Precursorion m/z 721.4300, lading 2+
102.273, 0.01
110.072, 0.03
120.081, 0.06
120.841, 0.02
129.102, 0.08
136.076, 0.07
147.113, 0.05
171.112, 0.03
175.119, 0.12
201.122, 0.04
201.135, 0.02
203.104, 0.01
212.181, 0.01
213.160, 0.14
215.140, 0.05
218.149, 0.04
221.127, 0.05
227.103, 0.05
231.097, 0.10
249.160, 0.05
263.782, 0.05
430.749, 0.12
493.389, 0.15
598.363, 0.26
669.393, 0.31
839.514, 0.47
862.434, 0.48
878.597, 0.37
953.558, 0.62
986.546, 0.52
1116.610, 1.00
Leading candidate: VIIYNGLAPAVVGR
Estimated confidence: confident
Not ruled out: none
Mods: none | Elemental formula: C67H112N18O17 | Mass error: +0.1 ppm | Explained intensity: 56% | Bond coverage: 7 of 13 | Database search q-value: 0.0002 | Taxon: Chlamydomonas reinhardtii | Precursor neutral mass: 1440.845 Da | Order not shown by the fragments: V1-I2, G6-L7, P9-G13
Fragment ions: {"y11": 1116.610, "y10": 953.558, "y9": 839.514, "y7": 669.393, "y6": 598.363, "b2": 213.160, "y1": 175.119, "imm(Y)": 136.076, "internal GL": 171.112}

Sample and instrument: The biological source of the sample is Chlamydomonas reinhardtii. The sample: material: cells, membrane-enriched pellet; treatment: UV-B; time: 16 h; medium: High Salt Medium. Digestion enzyme: trypsin. Instrument: Q Exactive HF.